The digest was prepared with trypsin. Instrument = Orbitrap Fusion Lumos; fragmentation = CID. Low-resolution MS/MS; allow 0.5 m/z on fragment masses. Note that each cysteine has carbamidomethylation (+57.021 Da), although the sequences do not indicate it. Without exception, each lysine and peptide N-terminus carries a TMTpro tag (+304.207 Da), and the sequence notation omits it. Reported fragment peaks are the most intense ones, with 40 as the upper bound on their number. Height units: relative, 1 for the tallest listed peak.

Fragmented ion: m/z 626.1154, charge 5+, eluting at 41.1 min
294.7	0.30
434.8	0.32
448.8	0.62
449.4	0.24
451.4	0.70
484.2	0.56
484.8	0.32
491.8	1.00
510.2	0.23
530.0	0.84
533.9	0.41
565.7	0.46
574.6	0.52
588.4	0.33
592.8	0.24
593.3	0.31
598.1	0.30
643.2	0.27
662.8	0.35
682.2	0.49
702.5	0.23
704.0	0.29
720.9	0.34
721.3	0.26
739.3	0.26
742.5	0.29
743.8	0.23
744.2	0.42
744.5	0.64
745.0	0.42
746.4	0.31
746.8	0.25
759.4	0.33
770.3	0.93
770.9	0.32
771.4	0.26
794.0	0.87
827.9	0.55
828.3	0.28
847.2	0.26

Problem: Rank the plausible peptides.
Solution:
1. GVLQGHAVQETDDTSHQEAACHK (0.99)

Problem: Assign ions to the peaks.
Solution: 451.4 = y1 +K | 588.4 = y2 +H | 510.2 = y6++ | 643.2 = y8++ +HQ | 720.9 = y16+++ | 744.5 = y17+++ +A | 702.5 = b4 | 759.4 = b5 +G | 448.8 = b6++ +H | 533.9 = b8++ +AV | 598.1 = b9++ +Q | 770.9 = b12++ +ETD | 827.9 = b13++ +D | 847.2 = b21+++ | 742.5 = b5-NH3 | 704.0 = b11-H2O++ | 574.6 = b3 or y7++

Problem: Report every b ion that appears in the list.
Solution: b4, b5, b6, b8, b9, b12, b13 and b21.